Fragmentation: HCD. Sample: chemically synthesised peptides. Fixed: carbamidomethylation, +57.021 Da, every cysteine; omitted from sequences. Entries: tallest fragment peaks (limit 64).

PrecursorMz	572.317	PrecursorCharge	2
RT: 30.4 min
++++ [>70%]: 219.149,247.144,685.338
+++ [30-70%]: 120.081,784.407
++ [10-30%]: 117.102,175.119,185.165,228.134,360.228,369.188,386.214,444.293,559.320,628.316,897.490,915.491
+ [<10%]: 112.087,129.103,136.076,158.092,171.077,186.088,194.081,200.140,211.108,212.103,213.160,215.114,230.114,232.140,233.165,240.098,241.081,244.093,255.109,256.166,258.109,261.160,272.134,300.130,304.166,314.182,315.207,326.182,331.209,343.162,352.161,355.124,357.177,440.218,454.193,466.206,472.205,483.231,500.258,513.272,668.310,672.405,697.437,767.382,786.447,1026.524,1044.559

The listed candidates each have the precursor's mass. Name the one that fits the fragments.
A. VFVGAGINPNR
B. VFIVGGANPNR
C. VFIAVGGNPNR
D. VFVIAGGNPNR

B fits best.

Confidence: firm, 99%
Peak annotations:
immonium R-NH3 112.09
immonium F 120.08
y1-NH3 158.09
y1 175.12
int. IV-CO 185.17
int. AN 186.09
int. NP 212.10
int. IV 213.16
a2 219.15
int. FI-CO 233.17
b2 247.14
int. FI 261.16
y2-NH3 272.13
int. GGAN 300.13
b3 360.23
y3-NH3 369.19
y3 386.21
y4-NH3 483.23
y4 500.26
y6 628.32
y7-NH3 668.31
y7 685.34
y8-NH3 767.38
y8 784.41
y9 897.49
y10 1044.56